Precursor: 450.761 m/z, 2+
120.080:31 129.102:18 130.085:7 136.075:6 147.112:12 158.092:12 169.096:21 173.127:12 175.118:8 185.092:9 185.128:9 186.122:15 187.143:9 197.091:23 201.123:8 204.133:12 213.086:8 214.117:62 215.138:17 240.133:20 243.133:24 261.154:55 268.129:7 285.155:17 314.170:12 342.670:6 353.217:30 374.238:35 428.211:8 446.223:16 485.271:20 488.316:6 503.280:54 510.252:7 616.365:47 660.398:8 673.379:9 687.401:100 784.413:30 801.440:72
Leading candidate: VNALEIGGK (prob. 99%)
Chemical formula: C39H69N11O13; Intensity explained: 75%; From protein: G patch domain-containing protein 1 homolog (gpch-1, Q21827); Protein positions: 360-368; Neutral mass: 899.507 Da
Identified fragments: y1 147.112, y2 204.133, y3 261.154, y4 374.238, y5 503.280, y6 616.365, y7 687.401, y8 801.440, b2 214.117, b3 285.155, y1-H2O 129.102, y1-NH3 130.085, y5-H2O 485.271, y8-NH3 784.413, b2-NH3 197.091, b3-NH3 268.129, b5-NH3 510.252, a2 186.122, AL internal 185.128, LE-CO internal 215.138, LE internal 243.133, ALE internal 314.170, NALE internal 428.211

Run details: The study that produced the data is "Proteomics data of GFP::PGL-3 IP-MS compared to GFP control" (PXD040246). The sample under study is from Caenorhabditis elegans. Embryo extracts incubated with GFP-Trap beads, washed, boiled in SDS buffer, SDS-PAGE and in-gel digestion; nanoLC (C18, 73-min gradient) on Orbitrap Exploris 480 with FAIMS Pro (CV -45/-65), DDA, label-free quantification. The sample: material: embryos; treatment: heat stress (26 °C); extract: GFP-Trap immunoprecipitation. The protease used was trypsin. Run on Orbitrap Exploris 480, fragmented with HCD.